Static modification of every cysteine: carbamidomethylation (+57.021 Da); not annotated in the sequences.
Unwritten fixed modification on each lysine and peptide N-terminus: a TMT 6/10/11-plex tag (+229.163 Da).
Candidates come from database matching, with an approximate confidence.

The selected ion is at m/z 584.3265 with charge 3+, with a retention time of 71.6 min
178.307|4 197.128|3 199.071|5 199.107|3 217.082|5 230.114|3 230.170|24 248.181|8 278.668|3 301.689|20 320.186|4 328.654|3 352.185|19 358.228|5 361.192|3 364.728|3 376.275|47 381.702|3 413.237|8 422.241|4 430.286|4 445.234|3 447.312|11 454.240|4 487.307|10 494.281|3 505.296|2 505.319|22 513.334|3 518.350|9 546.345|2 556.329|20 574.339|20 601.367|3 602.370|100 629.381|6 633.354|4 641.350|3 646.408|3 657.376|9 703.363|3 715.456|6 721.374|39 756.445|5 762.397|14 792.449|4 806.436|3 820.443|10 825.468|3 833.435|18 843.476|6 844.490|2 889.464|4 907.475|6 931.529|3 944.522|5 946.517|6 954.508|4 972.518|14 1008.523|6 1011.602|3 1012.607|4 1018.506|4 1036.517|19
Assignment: SLGSM(ox)VSEIPEK
How sure: confident, 99%
Lower-ranked matches: none in contention
Mods: oxidation on M5
Chemical formula: C70[13C]8H133N15[15N]2O25S
Explained intensity: 70%
Backbone bonds with an ion: 10 of 11
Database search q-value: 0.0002
Termini: one end was not made by the enzyme
Peak annotations:
| m/z | ion |
|---|---|
| 199.071 | int(SE-H2O) |
| 217.082 | int(SE) |
| 230.170 | whole tag |
| 301.689 | y3++ |
| 358.228 | y4++ |
| 376.275 | y1 |
| 430.286 | b2 |
| 487.307 | b3 |
| 505.319 | y2 |
| 546.345 | a4 |
| 556.329 | b4-H2O |
| 574.339 | b4 |
| 602.370 | y3 |
| 657.376 | b5-CH4SO |
| 703.363 | b5-H2O |
| 715.456 | y4 |
| 721.374 | b5 |
| 756.445 | b6-CH4SO |
| 792.449 | a6 |
| 820.443 | b6 |
| 843.476 | b7-CH4SO |
| 844.490 | y5 |
| 889.464 | b7-H2O |
| 907.475 | b7 |
| 931.529 | y6 |
| 972.518 | b8-CH4SO |
| 1008.523 | a8 |
| 1018.506 | b8-H2O |
| 1036.517 | b8 |

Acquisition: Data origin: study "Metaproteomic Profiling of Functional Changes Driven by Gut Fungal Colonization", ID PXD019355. In terms of species, the sample is from Mus musculus. Conditions of this sample: material: jejunal tissue. Cleaved with trypsin. Fragmentation by HCD; spectra measured on Orbitrap Fusion Lumos.